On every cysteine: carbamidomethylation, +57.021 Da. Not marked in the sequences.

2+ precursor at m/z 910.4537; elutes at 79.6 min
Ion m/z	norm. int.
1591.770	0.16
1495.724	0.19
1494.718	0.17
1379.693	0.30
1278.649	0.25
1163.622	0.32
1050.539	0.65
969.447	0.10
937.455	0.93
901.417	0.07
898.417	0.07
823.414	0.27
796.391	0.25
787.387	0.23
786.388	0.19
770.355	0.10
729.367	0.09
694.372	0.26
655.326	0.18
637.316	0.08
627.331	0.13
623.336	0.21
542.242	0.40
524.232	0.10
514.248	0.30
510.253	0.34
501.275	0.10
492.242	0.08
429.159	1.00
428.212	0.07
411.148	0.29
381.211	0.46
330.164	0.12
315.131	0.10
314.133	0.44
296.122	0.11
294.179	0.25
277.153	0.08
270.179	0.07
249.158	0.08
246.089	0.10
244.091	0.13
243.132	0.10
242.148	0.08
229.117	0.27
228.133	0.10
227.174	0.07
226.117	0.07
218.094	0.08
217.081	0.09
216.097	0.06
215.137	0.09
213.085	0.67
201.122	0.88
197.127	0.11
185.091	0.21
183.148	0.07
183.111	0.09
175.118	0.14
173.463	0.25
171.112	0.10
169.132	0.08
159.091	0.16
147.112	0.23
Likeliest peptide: DLPDTDLLNEALESFK (99%)
Formula: C80H126N18O30
Calculated monoisotopic mass: 1818.8887 Da
Error: +2.3 ppm
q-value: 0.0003
Neutral mass: 1818.893 Da
Order not fixed by the main ion series: D1-L2
Fragment assignments:
147.112	y1 +K
294.179	y2 +F
381.211	y3 +S
510.253	y4 +E
623.336	y5 +L
694.372	y6 +A
823.414	y7 +E
937.455	y8 +N
1050.539	y9 +L
1163.622	y10 +L
1278.649	y11 +D
1379.693	y12 +T
1494.718	y13 +D
1591.770	y14 +P
796.391	y14²⁺
229.117	b2 +DL
542.242	b5 +PDT
770.355	b7 +DL
277.153	y2-NH3
492.242	y4-H2O
787.387	y14-H2O²⁺
524.232	b5-H2O
201.122	a2
514.248	a5
185.091	internal PD-CO
213.085	internal PD
215.137	internal LE-CO
216.097	internal NE-CO
217.081	internal DT
227.174	internal LL
228.133	internal LN
243.132	internal LE
244.091	internal NE
296.122	internal PDT-H2O
314.133	internal PDT
330.164	internal TDL
428.212	internal LNEA
429.159	internal PDTD
655.326	internal PDTDLL
1495.724	y13 13C

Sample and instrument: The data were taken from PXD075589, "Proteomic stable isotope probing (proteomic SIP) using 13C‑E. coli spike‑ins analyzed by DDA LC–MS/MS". The sample: organism: mouse gut microbiome with Escherichia coli spike-in; material: feces peptides spiked with E. coli peptides; treatment: 13C-labeled E. coli peptide spike-in; dose: 50 atom% 13C. Proteolysis: trypsin. The mass spectrometer used was Orbitrap Fusion, with HCD as the fragmentation method.